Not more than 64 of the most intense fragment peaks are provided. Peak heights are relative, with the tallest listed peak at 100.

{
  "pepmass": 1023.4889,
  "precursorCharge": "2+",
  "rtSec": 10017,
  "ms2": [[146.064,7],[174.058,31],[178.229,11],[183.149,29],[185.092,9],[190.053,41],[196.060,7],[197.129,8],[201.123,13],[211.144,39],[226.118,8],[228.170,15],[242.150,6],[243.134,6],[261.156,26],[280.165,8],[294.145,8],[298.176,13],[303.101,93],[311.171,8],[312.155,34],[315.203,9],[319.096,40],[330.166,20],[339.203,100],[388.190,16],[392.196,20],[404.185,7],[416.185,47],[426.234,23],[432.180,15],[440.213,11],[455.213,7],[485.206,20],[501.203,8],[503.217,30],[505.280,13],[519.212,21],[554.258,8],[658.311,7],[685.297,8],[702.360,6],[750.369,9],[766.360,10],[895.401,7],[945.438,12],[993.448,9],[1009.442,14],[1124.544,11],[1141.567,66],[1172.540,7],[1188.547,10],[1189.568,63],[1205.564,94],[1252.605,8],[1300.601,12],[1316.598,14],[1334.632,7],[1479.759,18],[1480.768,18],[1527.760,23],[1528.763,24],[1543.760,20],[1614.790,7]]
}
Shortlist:
* [Acetyl]-MELSPLQPVNENM[Oxidation]LMNK | near certain
Elemental formula: C86H144N22O29S3 | Precursor error: +0.0 ppm | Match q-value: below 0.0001 | Taxon: Mus musculus | Measured neutral mass: 2044.963 Da | Order not fixed by the main ion series: P5-Q7, P8-V9, N12-M13, N16-K17
Ion assignments: a1 (146.06); b1 (174.06); y2 (261.16); int(LSP-H2O) (280.17); int(LSP) (298.18); b2 (303.10); int(PVN) (311.17); int(ELS-H2O) (312.16); int(ELS) (330.17); int(PLQ) (339.20); a3 (388.19); y3 (392.20); b3 (416.19); int(SPLQ) (426.23); int(PVNE) (440.21); b4-H2O (485.21); b4 (503.22); y4 (505.28); int(PVNEN) (554.26); y11-H2O²⁺ (658.31); y6-CH4SO (702.36); y6 (766.36); y7 (895.40); y8 (1009.44); y10-CH4SO (1141.57); y10-NH3 (1188.55); y10 (1205.56); y11-NH3 (1316.60); y13-CH4SO (1479.76); y13-CH4SO 13C (1480.77); y13 (1543.76)

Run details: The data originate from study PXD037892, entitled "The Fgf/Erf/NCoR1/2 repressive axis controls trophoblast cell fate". Sample from Mus musculus. Anti-FLAG M2 co-immunoprecipitation from nuclear extracts of Tbl1x-3xFlag trophoblast stem cells; on-bead trypsin/LysC digestion; nano RSLC coupled to Orbitrap Fusion Lumos or Q Exactive HF. Recorded for this sample: strain: TSGFP trophoblast stem cell line; material: trophoblast stem cells; genotype: Tbl1x-3xFlag overexpression; treatment: PD0325901; dose: 3 µM; extract: anti-FLAG co-immunoprecipitation of nuclear extract, on-bead digest; method: Orbitrap Fusion Lumos. Peptides were produced with trypsin as the protease. Fragmentation was done with HCD.